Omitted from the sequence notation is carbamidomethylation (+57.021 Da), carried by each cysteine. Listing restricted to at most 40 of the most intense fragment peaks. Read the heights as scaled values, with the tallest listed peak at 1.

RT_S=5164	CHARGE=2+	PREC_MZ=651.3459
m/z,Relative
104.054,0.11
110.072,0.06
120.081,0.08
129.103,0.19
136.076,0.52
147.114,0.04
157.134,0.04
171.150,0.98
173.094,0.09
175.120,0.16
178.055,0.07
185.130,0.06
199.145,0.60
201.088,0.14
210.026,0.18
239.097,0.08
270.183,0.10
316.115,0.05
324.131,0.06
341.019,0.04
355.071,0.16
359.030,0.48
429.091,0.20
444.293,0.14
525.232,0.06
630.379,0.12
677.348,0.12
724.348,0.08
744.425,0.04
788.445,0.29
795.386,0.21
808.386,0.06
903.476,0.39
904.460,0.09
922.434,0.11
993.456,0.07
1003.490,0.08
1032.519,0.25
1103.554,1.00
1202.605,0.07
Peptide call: VVAEDGTWGLVR
Confidence: 99%
Theoretical neutral mass: 1300.6776 Da
Precursor error: -0.2 ppm
Share of listed intensity explained: 56%
Cleavages seen: 7 of 11
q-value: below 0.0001
Measured neutral mass: 1300.677 Da
Assignments: 175.12 -> y1, 444.29 -> y4, 630.38 -> y5, 788.45 -> y7, 903.48 -> y8, 1032.52 -> y9, 1103.55 -> y10, 199.15 -> b2, 270.18 -> b3, 171.15 -> a2, 173.09 -> internal-AE-CO, 201.09 -> internal-AE, 316.12 -> internal-AED
Probably mixed in: EGHVVMAAYANMSDEAKK/3 at m/z 650.97, with 147.11 -> y1, 324.13 -> b3, 677.35 -> y6, 724.35 -> b7, 795.39 -> b8, 808.39 -> y7, 922.43 -> y8

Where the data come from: Peptides were generated by digestion with trypsin. Spectrometer: Q Exactive.